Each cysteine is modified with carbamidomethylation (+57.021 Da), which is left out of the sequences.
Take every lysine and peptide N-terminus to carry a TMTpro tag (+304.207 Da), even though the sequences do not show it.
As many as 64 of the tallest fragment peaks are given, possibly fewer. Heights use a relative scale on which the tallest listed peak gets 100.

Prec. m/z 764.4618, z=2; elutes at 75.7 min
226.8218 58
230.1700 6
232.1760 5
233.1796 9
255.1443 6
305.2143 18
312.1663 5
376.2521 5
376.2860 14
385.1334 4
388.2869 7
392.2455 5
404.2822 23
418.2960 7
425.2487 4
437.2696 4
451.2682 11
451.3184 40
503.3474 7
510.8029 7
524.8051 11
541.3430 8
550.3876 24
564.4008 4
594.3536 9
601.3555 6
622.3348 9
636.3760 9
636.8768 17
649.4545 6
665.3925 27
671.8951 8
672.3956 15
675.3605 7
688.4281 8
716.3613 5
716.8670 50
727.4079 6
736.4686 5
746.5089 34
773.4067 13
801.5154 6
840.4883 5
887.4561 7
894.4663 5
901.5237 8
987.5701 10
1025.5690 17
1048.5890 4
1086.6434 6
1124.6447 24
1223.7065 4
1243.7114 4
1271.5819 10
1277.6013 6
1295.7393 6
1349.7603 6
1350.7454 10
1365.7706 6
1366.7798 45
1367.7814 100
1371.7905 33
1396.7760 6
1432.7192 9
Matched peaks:
  541.3430 y5
  727.4079 y7 +GQ(deam)
  840.4883 y8 +L
  1025.5690 y10 +GQ
  1124.6447 y11 +V
  404.2822 b1 +V
  503.3474 b2 +V
  688.4281 b4 +GQ
  801.5154 b5 +L
  987.5701 b7 +GQ(deam)
  1086.6434 b8 +V
  255.1443 y2-NH3
  312.1663 y3-NH3
  425.2487 y4-NH3
  376.2860 a1
  305.2143 whole tag
ID: VVGQLGQ(deam)VLGPR
How sure: 0.98
Alternatives: none found
PTMs: deamidation on Q7
Elemental formula: C62[13C]7H119N17[15N]2O19
Theoretical neutral mass: 1526.9105 Da
Precursor mass error: -1.0 ppm
Neutral mass: 1526.909 Da
Order not shown by the fragments: G3-Q4, G6-Q7, L9-R12

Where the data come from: enzyme=trypsin. Note that the instrument was Orbitrap Fusion Lumos.